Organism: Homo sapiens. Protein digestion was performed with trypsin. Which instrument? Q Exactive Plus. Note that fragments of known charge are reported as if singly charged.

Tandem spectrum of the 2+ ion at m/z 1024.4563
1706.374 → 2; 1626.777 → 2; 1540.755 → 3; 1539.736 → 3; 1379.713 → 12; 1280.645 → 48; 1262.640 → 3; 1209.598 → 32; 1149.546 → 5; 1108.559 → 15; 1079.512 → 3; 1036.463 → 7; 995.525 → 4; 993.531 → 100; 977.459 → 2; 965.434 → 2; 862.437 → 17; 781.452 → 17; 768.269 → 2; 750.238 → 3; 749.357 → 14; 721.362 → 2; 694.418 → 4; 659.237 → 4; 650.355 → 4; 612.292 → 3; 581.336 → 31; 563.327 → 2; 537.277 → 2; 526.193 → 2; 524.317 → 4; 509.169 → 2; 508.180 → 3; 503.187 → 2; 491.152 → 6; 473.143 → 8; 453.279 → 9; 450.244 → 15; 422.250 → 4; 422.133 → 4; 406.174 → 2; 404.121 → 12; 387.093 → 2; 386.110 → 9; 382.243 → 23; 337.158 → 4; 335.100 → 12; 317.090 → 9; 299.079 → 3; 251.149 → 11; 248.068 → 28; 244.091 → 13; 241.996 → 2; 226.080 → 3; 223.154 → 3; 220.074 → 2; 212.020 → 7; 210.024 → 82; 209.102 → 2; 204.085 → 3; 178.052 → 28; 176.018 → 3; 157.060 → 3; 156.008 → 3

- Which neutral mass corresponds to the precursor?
  2046.898 Da, i.e. (m/z − 1.00728) × 2.

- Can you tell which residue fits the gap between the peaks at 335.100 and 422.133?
  Subtraction gives 87.033, which matches the residue mass of serine (S) (87.032).

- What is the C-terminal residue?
  L/I (leucine or isoleucine).

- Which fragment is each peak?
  {"AH internal": 209.102, "a2": 220.074, "HL-CO internal": 223.154, "b2": 248.068, "HL internal": 251.149, "b3-H2O": 317.090, "b3": 335.100, "GAAH internal": 337.158, "y3": 382.243, "b4-H2O": 404.121, "b4": 422.133, "y4": 453.279, "b5-H2O": 491.152, "b5": 509.169, "y5": 524.317, "y6": 581.336, "y7": 694.418, "b7": 768.269, "y8": 781.452, "y10": 993.531, "y11": 1108.559, "y12": 1209.598, "y13-H2O": 1262.640, "y13": 1280.645, "y14": 1379.713, "y15": 1539.736, "y16": 1626.777}

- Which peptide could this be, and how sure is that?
  SC(+57.02)SSSC(+57.02)VATDPDSIGAAHLI
Est. probability: 0.99